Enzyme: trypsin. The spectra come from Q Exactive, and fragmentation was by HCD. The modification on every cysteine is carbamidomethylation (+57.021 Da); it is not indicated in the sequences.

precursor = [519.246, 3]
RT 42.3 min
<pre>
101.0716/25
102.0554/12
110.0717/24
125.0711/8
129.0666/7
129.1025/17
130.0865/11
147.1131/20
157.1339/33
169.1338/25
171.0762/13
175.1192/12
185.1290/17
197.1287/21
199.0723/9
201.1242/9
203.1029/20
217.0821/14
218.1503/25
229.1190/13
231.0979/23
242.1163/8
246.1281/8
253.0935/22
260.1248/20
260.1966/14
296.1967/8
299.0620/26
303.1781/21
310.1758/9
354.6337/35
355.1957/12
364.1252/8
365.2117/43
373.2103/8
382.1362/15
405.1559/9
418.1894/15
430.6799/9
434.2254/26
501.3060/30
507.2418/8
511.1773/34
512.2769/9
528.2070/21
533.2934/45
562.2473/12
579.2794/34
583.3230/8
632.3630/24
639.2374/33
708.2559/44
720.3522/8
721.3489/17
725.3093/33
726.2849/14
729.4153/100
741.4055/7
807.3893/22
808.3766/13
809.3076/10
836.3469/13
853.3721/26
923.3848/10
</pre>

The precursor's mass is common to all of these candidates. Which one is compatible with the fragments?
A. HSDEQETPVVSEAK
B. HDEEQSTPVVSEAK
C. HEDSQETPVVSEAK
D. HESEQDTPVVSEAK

B, namely HDEEQSTPVVSEAK. Matched b and y ions by option: 7 for A, 11 for B, 8 for C and 7 for D.

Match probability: 0.99
Explained peaks:
147.1131: y1+
218.1503: y2+
434.2254: y4+
533.2934: y5+
632.3630: y6+
729.4153: y7+
365.2117: y7++
253.0935: b2+
382.1362: b3+
511.1773: b4+
639.2374: b5+
129.1025: y1-H2O+
130.0865: y1-NH3+
201.1242: y2-NH3+
364.1252: b3-H2O+
708.2559: b6-H2O+
354.6337: b6-H2O++
809.3076: b7-H2O+
405.1559: b7-H2O++
169.1338: internal-PV-CO
197.1287: internal-PV
199.0723: internal-SE-H2O
217.0821: internal-SE
296.1967: internal-PVV
101.0716: imm. Q
102.0554: imm. E
110.0717: imm. H